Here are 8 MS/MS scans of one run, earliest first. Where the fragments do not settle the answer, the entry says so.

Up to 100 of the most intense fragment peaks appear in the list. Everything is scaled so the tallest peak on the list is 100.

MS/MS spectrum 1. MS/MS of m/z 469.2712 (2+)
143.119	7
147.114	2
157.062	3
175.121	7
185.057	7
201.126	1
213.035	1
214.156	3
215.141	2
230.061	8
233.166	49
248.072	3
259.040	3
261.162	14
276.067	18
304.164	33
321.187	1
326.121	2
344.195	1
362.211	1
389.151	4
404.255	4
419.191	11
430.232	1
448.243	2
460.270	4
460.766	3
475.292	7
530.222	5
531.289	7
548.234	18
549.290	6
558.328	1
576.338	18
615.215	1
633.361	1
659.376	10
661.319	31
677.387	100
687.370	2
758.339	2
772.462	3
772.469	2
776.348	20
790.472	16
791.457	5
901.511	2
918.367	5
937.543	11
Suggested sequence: FLTTAK[+14.0157]DK, probability 70%; alternatively FLTTAKD[+14.0157]K, probability 10%; alternatively FLTTAKDK[+14.0157], probability 5%
The fragments leave the site open.
Explained peaks, taking the likeliest candidate:
147.114 y1
404.255 y3
475.292 y4
576.338 y5
677.387 y6
790.472 y7
261.162 b2
362.211 b3
558.328 y5-H2O
772.462 y7-H2O
344.195 b3-H2O
659.376 b6-NH3
233.166 a2
460.270 prec-H2O 2+
460.766 prec-NH3 2+
937.543 prec
214.156 int AK[+14.0157]
215.141 int LT
430.232 int TAK[+14.0157]D

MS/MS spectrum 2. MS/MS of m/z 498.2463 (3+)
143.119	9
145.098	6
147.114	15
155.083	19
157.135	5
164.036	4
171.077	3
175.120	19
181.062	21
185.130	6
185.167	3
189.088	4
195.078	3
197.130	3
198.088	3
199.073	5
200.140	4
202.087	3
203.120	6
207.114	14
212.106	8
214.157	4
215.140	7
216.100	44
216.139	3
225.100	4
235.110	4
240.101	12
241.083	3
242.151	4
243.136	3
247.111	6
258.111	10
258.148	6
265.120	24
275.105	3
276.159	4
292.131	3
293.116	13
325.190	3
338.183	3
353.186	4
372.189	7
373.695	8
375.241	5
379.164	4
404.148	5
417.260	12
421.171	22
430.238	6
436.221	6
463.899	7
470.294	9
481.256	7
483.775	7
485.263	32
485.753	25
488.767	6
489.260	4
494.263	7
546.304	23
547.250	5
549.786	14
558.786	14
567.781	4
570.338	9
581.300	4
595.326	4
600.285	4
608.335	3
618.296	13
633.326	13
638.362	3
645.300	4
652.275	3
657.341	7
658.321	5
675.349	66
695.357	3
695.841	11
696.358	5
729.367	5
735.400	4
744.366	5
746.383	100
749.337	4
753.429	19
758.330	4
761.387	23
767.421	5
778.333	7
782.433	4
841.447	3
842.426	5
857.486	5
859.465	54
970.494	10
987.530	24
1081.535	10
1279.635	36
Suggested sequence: FQSAAIGALQEASEA, probability 60%
Explained peaks:
675.349 b7
746.383 b8
859.465 b9
987.530 b10
657.341 b7-H2O
658.321 b7-NH3
729.367 b8-NH3
841.447 b9-H2O
842.426 b9-NH3
970.494 b10-NH3
242.151 int AIG

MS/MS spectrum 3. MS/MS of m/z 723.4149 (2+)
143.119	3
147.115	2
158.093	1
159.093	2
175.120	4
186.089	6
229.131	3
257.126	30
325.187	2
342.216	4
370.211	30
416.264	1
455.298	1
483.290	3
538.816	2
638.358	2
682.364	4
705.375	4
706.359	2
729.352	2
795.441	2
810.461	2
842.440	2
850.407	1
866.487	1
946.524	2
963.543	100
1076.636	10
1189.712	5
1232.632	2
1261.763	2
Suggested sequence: [+57.0215]-AGALLPAIHEQLR, probability 70%
Explained peaks:
175.120 y1
416.264 y3
682.364 y5
866.487 y7
963.543 y8
1076.636 y9
538.816 y9 2+
1189.712 y10
186.089 b2
257.126 b3
370.211 b4
483.290 b5
946.524 y8-NH3
158.093 a2
229.131 a3
342.216 a4
455.298 a5

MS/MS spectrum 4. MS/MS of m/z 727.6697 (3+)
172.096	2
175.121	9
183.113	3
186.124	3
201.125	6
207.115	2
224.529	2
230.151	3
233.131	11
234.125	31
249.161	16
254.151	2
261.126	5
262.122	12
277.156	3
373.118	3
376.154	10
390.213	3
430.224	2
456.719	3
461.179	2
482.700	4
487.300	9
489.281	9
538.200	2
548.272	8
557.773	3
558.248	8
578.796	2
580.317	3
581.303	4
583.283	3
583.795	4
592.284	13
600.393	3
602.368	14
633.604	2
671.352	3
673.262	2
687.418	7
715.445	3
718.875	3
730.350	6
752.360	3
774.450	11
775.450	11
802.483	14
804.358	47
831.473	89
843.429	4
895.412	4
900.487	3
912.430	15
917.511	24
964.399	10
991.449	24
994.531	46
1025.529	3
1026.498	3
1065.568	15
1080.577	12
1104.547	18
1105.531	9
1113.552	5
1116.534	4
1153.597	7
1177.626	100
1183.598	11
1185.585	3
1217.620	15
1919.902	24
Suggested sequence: [+57.0215]-GFLTERDDILC[+57.0215]PDC[+57.0215]GKDI, probability 35%
Explained peaks:
592.284 y5
804.358 y7
964.399 y8
482.700 y8 2+
1919.902 y16
262.122 b2
991.449 b8
1104.547 b9
1217.620 b10
895.412 y15-NH3 2+
234.125 a2

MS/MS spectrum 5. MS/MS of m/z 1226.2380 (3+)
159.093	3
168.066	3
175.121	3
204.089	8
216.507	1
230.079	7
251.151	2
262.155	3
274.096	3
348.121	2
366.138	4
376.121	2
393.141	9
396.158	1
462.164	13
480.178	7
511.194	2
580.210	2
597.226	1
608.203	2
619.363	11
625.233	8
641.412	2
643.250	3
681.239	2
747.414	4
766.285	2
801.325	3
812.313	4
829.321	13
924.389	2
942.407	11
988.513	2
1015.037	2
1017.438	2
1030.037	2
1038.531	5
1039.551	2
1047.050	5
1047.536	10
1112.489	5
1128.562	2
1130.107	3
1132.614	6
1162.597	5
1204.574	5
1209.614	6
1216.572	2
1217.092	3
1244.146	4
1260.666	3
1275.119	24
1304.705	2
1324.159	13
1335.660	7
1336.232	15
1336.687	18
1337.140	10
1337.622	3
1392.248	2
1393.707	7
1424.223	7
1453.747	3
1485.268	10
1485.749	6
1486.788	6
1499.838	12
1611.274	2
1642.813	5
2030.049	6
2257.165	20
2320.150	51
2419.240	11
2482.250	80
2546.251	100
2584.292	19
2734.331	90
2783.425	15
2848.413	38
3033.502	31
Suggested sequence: not identified

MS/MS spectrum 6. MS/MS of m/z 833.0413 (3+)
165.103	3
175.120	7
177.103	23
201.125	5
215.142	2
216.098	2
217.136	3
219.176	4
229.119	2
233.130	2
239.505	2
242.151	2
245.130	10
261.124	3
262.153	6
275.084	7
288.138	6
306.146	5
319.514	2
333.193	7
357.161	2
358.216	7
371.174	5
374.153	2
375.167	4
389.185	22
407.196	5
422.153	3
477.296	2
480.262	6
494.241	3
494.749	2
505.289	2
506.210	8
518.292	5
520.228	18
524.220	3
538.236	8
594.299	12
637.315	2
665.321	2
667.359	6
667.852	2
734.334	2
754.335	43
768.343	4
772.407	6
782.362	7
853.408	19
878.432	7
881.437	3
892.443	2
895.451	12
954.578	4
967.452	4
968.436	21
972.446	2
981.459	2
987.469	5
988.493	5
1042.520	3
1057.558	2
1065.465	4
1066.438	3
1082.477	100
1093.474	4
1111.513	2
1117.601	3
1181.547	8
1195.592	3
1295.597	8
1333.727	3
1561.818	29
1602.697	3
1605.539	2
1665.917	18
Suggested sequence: [+57.0215]-FTTMPFLFC[+57.0215]NVNDVC[+57.0215]NFASR, probability 70%
Explained peaks:
175.120 y1
262.153 y2
333.193 y3
480.262 y4
594.299 y5
754.335 y6
853.408 y7
968.436 y8
1082.477 y9
1181.547 y10
1295.597 y11
1602.697 y13
306.146 b2
407.196 b3
538.236 b4
782.362 b6
895.451 b7
1042.520 b8
245.130 y2-NH3
1065.465 y9-NH3
288.138 b2-H2O
389.185 b3-H2O
520.228 b4-H2O
177.103 a1
275.084 int C[+57.0215]N
358.216 int PFL
374.153 int C[+57.0215]NV
422.153 int FC[+57.0215]N
505.289 int PFLF
665.321 int PFLFC[+57.0215]

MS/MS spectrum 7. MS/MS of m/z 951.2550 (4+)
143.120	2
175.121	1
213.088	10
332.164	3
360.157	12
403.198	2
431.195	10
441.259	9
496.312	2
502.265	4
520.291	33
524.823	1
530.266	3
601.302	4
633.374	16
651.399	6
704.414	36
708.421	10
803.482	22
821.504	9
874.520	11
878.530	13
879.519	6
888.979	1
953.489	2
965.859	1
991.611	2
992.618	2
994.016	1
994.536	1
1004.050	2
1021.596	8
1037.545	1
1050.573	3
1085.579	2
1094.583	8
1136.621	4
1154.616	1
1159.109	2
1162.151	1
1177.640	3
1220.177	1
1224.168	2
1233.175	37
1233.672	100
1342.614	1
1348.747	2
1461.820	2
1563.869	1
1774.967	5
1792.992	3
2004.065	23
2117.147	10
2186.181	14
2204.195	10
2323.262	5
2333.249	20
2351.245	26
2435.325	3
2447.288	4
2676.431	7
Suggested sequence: unidentified

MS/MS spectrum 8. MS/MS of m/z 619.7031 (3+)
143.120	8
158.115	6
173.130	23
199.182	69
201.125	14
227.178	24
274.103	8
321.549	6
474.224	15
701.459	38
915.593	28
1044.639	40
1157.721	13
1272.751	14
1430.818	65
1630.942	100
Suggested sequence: ILSISADIETIGEILK[+14.0157]K, probability 20%; alternatively ILSISADIETIGEILKK[+14.0157], probability 15%; alternatively ILSISADIETIGE[+14.0157]ILKK, probability 5%
The fragments leave the site open.
Explained peaks, taking the likeliest candidate:
701.459 y6
915.593 y8
1044.639 y9
1157.721 y10
1272.751 y11
1430.818 y13
1630.942 y15
227.178 b2
199.182 a2
173.130 int LS-CO
201.125 int LS
274.103 int SAD

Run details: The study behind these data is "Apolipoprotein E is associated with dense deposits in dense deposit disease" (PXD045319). Origin (species): Homo sapiens. The study compares the glomerular proteome of two forms of C3 glomerulopathy, dense deposit disease and C3 glomerulonephritis, to explain why deposits appear dense only in dense deposit disease. Glomeruli were laser-microdissected from kidney biopsies of patient cases and controls and analysed by label-free LC-MS/MS. Protein cleavage by trypsin.